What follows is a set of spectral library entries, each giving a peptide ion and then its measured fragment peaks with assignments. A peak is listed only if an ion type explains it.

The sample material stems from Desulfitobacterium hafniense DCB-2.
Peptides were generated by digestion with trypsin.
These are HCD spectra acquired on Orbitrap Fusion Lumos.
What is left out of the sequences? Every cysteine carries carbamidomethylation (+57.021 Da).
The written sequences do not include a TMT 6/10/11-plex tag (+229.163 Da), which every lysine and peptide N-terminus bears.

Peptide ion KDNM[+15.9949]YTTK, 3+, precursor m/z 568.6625
136.077|61 imm Y
230.171|616 whole tag
351.734|683 b2++
376.278|371 y1
408.755|218 b3++
477.327|301 y2
547.329|999 precursor-CH4SO+++
578.375|331 y3
702.456|52 b2
741.432|455 y4
816.500|50 b3
824.479|57 y5-CH4SO
938.519|146 y6-CH4SO
Probability: 0.99

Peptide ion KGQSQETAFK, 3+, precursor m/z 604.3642
230.171|999 whole tag
376.278|322 y1
386.761|109 b3++
494.306|107 b5++
494.807|116 b5++ isotope
523.348|277 y2
558.828|220 b6++
594.385|204 y3
598.693|86 precursor-NH3+++
599.022|141 precursor-NH3+++ isotope
600.347|72 b7-H2O++
609.352|156 b7++
644.873|117 b8++
645.373|136 b8++ isotope
695.433|305 y4
806.464|71 y5-H2O
824.474|95 y5
859.549|56 b4
952.534|74 y6
1039.567|83 y7
1116.652|82 b6
1189.708|59 a7
1217.697|61 b7
1224.650|74 y9
Probability: 0.99

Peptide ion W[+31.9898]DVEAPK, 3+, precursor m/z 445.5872
102.056|115 imm E
141.103|15 int AP-CO
169.099|11 int AP
187.109|62 int DV-CO
215.104|14 int DV
229.120|11 int VE
230.172|343 whole tag
237.170|352 y2++
359.252|14 y1-NH3
376.279|621 y1
448.243|282 b1
473.333|801 y2
544.371|85 y3
545.261|73 b2-H2O
563.271|999 b2
634.345|65 a3
644.330|26 b3-H2O
655.403|20 y4-H2O
662.341|325 b3
673.414|31 y4
763.389|105 a4
773.372|13 b4-H2O
791.384|320 b4
834.427|11 a5
862.421|18 b5
Probability: 0.90